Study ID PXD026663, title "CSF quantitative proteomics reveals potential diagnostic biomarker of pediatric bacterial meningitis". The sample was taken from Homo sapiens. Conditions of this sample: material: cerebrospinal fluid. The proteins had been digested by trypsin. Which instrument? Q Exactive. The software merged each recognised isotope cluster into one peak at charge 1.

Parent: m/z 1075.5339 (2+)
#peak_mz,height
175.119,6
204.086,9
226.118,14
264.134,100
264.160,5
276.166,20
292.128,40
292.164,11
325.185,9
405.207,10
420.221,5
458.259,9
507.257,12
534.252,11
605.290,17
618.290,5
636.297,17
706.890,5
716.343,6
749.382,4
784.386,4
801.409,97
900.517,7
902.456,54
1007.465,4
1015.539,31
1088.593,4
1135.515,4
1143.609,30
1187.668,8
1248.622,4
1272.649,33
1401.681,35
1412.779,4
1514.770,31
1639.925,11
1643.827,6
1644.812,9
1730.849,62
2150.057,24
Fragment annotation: 175.119 (y1), 276.166 (y2), 405.207 (y3), 534.252 (y4), 605.290 (y5), 801.409 (y7), 902.456 (y8), 1015.539 (y9), 1143.609 (y10), 1272.649 (y11), 1401.681 (y12), 1514.770 (y13), 1643.827 (y14), 1730.849 (y15), 292.128 (b2), 420.221 (b3), 507.257 (b4), 636.297 (b5), 749.382 (b6), 1007.465 (b8), 1135.515 (b9), 1248.622 (b10), 784.386 (y7-NH3), 618.290 (b5-H2O), 264.134 (a2), 2150.057 (precursor), 292.164 (internal-YK), 458.259 (internal-KSEL)
Peptide call: [+57.0215]-AYKSELEEQLTPVAEETR (75%)
Neutral mass: 2149.053 Da